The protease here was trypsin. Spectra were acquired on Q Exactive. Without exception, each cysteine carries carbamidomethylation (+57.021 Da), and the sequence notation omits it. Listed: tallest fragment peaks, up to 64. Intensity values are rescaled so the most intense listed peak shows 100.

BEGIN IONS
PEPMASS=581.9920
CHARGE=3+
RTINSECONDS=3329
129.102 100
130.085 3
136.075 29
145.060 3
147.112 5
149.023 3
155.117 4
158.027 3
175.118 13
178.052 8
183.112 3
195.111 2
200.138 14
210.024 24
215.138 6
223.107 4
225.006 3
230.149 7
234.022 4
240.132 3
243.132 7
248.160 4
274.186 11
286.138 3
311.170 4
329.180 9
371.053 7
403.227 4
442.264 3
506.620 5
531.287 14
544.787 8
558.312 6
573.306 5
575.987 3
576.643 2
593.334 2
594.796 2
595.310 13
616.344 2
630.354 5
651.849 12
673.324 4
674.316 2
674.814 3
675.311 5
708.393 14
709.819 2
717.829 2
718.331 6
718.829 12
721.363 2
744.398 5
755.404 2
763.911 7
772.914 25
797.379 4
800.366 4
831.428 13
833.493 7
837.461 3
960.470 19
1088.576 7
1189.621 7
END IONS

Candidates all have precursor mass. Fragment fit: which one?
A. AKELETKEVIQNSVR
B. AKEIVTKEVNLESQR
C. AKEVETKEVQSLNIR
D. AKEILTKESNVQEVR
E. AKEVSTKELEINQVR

Best fit: D

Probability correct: 99%
Assigned peaks:
175.118  y1
274.186  y2
403.227  y3
531.287  y4
630.354  y5
744.398  y6
831.428  y7
960.470  y8
544.787  y9^2+
1189.621  y10
595.310  y10^2+
651.849  y11^2+
708.393  y12^2+
772.914  y13^2+
558.312  y14^3+
200.138  b2
329.180  b3
442.264  b4
763.911  y13-H2O^2+
183.112  b2-NH3
311.170  b3-H2O
575.987  parent-H2O^3+
215.138  int LT
230.149  int TK
243.132  int EI